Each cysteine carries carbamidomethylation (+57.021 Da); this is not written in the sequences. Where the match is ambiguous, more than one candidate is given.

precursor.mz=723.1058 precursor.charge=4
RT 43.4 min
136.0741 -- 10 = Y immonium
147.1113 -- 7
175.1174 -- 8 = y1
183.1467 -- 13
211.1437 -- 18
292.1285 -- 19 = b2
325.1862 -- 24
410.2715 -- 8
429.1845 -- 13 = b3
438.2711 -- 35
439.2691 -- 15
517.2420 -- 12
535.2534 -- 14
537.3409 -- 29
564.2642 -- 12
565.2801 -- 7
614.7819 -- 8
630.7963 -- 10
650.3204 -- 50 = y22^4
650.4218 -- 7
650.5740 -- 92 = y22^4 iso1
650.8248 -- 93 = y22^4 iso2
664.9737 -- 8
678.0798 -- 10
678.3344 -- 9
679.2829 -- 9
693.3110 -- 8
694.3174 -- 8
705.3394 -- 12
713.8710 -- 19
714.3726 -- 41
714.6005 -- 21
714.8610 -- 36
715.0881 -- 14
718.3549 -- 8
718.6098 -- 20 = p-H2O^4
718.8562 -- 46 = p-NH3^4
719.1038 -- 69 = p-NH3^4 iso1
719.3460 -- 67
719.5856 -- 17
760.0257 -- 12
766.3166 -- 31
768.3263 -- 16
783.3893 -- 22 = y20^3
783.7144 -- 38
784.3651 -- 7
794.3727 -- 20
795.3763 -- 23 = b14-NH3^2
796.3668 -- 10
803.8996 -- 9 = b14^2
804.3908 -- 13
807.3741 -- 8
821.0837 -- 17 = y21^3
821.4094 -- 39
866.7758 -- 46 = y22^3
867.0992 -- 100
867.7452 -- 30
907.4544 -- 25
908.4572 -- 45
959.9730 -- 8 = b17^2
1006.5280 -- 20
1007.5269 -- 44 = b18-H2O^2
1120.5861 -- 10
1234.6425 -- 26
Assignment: YQHLATLAHNQSEIIAQLEEHCQR (fairly confident)
Modified residues: only the fixed ones | Intensity explained: 38% | Neutral mass: 2888.394 Da | Residues whose order the peaks leave open: Y1-Q2, A5-I14, I15-Q17, L18-Q23

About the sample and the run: Recorded for this sample: run type: standard. Fragmentation: HCD. Sample: chemically synthesised peptides.